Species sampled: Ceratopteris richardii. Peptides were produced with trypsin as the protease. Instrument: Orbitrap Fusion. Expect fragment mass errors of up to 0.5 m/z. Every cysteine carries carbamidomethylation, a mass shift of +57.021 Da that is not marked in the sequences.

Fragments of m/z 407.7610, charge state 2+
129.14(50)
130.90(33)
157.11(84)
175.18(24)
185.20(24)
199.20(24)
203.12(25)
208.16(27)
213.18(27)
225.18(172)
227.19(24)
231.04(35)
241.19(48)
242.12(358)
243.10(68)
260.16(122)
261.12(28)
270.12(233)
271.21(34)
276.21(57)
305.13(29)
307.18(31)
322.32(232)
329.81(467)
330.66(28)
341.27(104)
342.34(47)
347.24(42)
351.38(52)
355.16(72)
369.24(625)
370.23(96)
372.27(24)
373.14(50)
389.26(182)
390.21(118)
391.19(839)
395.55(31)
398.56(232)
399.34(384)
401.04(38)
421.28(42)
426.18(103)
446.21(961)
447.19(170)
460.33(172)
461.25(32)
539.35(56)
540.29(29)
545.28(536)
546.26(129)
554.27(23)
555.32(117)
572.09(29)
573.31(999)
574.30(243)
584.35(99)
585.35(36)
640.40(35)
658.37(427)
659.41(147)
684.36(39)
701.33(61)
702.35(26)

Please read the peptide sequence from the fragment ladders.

With a charge of 2+, the precursor at m/z 407.7610 amounts to 813.507 Da as a neutral molecule.

y fragments, read from the C-terminus, starting with one water and one proton (19.018):
y1 175.18: +156.16 = R
y2 276.21: +101.03 = T
y3 389.26: +113.05 = L/I
y4 446.21: +56.95 = G
y5 545.28: +99.07 = V
y6 658.37: +113.09 = L/I
Subtracting the last y ion from MH+: 156.14 = a gap consistent with R, or G + V

b series, reading in from the N-terminus, initial value a proton (1.007):
b? 157.11: +156.10 = a gap consistent with R, or G + V
b? 270.12: +113.01 = L/I
b? 369.24: +99.12 = V
b? 426.18: +56.94 = G
b? 539.35: +113.17 = L/I
Interval from the last b ion to the full peptide (MH+ less H2O): 257.15 = a gap consistent with A + W, or C(+57.02) + P, or E + K/Q, or R + T

What the steps support is {156.10}LVGLTR; they leave the rest open. Any L could be I.

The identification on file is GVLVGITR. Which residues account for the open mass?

156.10 Da is GV, whose residues add up to 156.090.
Peptide mass: 813.507 Da (calculated).

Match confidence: 99%
Ions assigned: [(129.14, "a2"), (157.11, "b2"), (175.18, "y1"), (242.12, "a3"), (270.12, "b3"), (276.21, "y2"), (329.81, "y6^2+"), (369.24, "b4"), (370.23, "b4 isotope"), (372.27, "y3-NH3"), (389.26, "y3"), (398.56, "precursor-H2O^2+"), (426.18, "b5"), (446.21, "y4"), (447.19, "y4 isotope"), (539.35, "b6"), (545.28, "y5"), (546.26, "y5 isotope"), (658.37, "y6"), (659.41, "y6 isotope")]